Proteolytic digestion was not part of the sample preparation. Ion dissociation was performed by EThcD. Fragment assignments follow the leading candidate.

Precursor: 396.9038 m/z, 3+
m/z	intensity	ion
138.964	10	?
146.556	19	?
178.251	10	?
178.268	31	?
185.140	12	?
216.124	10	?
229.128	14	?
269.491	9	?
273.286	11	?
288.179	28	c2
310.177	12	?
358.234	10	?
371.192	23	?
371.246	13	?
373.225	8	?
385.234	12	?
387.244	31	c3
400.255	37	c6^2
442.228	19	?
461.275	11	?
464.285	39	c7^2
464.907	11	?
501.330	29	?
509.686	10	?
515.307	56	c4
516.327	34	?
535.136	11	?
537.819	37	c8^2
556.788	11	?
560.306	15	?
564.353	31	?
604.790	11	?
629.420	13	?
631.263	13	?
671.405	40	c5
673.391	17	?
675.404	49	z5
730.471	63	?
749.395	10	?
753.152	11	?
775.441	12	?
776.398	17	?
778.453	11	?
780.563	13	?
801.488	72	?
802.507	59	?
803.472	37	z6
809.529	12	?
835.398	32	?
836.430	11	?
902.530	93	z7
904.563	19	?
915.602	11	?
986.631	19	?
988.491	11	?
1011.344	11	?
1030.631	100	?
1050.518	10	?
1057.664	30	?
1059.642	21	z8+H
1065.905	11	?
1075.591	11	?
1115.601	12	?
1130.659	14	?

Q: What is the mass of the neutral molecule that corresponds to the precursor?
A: (m/z − 1.00728) × 3 = 1187.690 Da.

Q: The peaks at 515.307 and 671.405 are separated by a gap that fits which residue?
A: The gap amounts to 156.098; the matching residue is arginine (R) at residue mass 156.101.

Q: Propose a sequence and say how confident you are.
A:
- NRVQRKQFL (99%)

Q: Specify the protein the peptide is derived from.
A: Meiosis-specific nuclear structural protein 1 (MNS1, Q8NEH6), residues 49 to 57.

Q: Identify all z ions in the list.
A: z5, z6 and z7.

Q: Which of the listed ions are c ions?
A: c2, c3, c4, c5, c6, c7 and c8.